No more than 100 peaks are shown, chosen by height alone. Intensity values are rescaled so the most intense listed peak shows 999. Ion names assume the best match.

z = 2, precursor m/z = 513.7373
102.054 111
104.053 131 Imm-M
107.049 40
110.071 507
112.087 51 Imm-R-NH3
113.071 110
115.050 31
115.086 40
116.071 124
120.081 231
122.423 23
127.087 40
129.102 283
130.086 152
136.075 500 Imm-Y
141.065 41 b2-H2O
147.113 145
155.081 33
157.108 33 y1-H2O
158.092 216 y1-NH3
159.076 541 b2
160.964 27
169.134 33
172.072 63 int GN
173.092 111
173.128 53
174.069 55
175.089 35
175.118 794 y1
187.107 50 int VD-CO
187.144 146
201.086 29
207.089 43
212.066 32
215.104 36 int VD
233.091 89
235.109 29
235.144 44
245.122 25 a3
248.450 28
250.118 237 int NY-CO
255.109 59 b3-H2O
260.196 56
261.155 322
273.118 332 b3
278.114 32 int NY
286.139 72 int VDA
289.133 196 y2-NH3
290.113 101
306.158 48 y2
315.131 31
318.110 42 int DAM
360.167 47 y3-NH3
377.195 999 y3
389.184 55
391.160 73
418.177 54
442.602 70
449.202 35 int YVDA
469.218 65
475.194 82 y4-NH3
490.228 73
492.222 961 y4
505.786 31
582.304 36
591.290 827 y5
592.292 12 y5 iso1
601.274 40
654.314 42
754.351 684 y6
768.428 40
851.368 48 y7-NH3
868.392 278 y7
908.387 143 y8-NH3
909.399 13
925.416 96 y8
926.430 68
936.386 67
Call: TGNYVDAMR 99%
Modifications: none | Mass error: +0.0 ppm | Share of listed intensity explained: 67% | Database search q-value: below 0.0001 | Protein match: Tetratricopeptide repeat protein (HMPREF9195_01584, A0AA87NQ19) | Protein positions: 932-940 | Observed mass: 1025.460 Da | Residues whose order the peaks leave open: none

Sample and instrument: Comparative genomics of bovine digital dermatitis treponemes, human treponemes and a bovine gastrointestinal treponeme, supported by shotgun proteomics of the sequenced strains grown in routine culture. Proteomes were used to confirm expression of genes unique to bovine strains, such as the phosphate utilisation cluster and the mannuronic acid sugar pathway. Conditions of this sample: material: cell pellet. The peptides result from digestion with trypsin. The peptides were measured on Q Exactive.